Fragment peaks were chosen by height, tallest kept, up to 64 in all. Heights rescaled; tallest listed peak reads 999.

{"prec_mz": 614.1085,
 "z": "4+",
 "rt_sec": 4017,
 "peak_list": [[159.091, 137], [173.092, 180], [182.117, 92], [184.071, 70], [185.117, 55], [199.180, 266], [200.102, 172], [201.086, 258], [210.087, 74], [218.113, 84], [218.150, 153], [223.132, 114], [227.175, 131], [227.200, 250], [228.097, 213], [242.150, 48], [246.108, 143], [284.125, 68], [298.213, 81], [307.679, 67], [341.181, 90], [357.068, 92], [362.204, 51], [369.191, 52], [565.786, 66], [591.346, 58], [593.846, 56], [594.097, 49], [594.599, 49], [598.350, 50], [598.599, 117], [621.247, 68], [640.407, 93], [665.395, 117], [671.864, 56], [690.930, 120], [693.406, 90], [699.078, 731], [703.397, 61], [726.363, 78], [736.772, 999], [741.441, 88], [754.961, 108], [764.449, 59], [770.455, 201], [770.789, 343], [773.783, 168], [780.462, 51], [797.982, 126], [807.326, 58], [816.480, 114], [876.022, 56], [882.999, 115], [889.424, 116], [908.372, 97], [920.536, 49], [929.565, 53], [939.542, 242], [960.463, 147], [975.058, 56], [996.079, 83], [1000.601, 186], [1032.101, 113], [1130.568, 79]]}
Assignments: 218.150 -> y2 +AK; 307.679 -> y6 2+; 640.407 -> y12 2+; 690.930 -> y13 2+ +T; 754.961 -> y14 2+ +Q; 876.022 -> y16 2+ +EI; 699.078 -> y19 3+ +TSR; 736.772 -> y20 3+ +I; 770.455 -> y21 3+ +T; 246.108 -> b2 +[+57.0215]-ST; 920.536 -> b16 2+; 228.097 -> b2-H2O; 341.181 -> b3-H2O; 218.113 -> a2; 284.125 -> int PGE; 770.789 -> y21 3+ isotope
Best hit: [+57.0215]-STITSREIQTAVRLLLPGELAK 0.40; something unlisted 0.60

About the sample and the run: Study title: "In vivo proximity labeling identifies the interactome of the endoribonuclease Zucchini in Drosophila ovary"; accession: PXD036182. Sample source (organism): Drosophila melanogaster. Sample conditions: material: ovary; extract: streptavidin-enriched biotinylated peptides. Proteolysis: trypsin. These are HCD spectra acquired on Orbitrap Eclipse.